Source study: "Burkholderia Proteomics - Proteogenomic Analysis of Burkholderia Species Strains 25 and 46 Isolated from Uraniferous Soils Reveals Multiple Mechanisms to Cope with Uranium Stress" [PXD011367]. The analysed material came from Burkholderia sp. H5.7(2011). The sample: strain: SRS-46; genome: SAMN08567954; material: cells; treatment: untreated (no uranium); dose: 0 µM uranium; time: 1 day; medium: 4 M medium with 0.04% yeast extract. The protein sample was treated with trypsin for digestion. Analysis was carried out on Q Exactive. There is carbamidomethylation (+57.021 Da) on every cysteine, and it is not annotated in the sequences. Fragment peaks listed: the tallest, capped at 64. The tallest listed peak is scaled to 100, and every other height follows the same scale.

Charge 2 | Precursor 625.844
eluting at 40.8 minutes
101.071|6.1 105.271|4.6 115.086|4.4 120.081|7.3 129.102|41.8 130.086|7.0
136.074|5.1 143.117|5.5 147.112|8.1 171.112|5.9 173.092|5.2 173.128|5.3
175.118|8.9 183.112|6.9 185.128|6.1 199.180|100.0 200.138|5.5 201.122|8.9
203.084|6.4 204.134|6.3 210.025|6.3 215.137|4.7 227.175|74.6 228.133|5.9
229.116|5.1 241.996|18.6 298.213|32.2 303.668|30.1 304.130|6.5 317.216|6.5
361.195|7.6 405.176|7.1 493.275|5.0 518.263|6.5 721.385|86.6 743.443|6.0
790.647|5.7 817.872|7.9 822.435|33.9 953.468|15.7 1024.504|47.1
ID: LLAMTPASYVGK
Posterior probability: 99%
Mods: none
Molecular formula: C57H95N13O16S
Share of listed intensity explained: 77%
From protein: Adenylosuccinate lyase (BGV66_26110, A0ABD6PXA4)
Protein positions: 442-453
Order taken from the database: P6-V10
Annotation:
ion	m/z
a2	199.180
y7	721.385
b2	227.175
y10	1024.504
y1-H2O	129.102
y8	822.435
b3	298.213
y6-H2O^2	303.668
y9	953.468
y1	147.112
y7^2	361.195
y1-NH3	130.086
PASYV internal	518.263
AMT internal	304.130
AM internal	203.084
y2	204.134
LA internal	185.128
imm. Y	136.074